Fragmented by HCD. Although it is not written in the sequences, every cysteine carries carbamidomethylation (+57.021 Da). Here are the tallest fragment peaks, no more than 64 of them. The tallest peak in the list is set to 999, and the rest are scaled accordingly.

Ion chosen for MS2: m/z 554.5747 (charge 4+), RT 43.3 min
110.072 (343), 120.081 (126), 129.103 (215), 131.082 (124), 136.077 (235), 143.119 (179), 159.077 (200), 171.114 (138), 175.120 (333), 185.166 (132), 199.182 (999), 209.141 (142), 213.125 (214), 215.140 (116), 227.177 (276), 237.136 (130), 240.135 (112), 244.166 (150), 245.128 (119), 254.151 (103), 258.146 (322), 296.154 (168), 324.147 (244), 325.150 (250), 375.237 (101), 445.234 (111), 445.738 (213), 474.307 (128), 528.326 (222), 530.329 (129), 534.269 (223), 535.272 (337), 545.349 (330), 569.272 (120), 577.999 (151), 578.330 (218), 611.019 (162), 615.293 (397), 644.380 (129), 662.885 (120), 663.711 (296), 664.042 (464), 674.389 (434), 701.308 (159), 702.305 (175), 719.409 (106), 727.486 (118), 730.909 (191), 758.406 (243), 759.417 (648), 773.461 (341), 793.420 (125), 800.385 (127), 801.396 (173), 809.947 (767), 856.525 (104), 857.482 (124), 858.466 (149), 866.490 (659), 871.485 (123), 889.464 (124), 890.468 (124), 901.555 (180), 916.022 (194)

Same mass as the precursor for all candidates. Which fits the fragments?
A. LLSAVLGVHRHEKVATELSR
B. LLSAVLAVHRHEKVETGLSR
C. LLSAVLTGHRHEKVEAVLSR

Option C, LLSAVLTGHRHEKVEAVLSR. Matched b and y fragment ions: 9 for A, 9 for B and 17 for C.

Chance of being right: 0.99
Marked peaks:
immonium H 110.07
internal-SA-CO 131.08
internal-AV-CO 143.12
internal-SA 159.08
internal-AV 171.11
y1 175.12
a2 199.18
internal-LT 215.14
b2 227.18
internal-EK-H2O 240.14
y2-NH3 245.13
internal-EK 258.15
y3 375.24
y4 474.31
y5-NH3 528.33
y5 545.35
y15(3+) 578.00
y15(3+) M+1 578.33
y16(3+) 611.02
y18(3+) 663.71
y18(3+) M+1 664.04
y6 674.39
y12(2+) 730.91
y13(2+) 759.42
y7 773.46
y14(2+) 809.95
y15-H2O(2+) 857.48
y15(2+) 866.49
b16(2+) 871.49
y8 901.56
y16(2+) 916.02